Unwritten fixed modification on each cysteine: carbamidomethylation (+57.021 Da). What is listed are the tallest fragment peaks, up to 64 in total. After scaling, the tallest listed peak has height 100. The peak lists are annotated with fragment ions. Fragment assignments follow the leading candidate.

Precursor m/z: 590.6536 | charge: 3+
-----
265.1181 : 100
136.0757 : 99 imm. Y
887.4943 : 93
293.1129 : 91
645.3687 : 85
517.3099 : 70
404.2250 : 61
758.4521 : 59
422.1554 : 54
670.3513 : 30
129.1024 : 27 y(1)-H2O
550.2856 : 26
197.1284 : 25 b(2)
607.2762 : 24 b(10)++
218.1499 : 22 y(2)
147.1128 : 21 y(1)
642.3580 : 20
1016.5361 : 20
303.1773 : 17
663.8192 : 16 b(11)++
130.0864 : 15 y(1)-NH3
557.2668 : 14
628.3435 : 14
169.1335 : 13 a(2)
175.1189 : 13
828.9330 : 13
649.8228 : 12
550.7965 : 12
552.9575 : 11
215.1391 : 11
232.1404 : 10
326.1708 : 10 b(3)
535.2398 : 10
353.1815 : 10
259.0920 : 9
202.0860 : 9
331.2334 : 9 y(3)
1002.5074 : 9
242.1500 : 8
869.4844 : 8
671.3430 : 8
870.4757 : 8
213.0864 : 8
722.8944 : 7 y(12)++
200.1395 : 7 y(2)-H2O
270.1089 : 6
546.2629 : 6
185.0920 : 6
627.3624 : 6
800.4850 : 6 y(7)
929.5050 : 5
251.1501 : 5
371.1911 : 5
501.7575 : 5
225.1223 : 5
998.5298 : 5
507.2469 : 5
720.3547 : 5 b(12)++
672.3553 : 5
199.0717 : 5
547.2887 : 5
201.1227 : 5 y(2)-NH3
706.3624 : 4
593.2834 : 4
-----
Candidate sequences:
* (+26.02)-LGETYKDHENIIIAK (45%)
* another sequence or form (55%)
Precursor neutral mass: 1768.939 Da

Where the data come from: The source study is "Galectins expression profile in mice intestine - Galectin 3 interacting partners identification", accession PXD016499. The sample was taken from Mus musculus. Sample conditions: strain: C57BL/6; material: jejunum enterocytes. Digest: trypsin. Peptide fragmentation: HCD.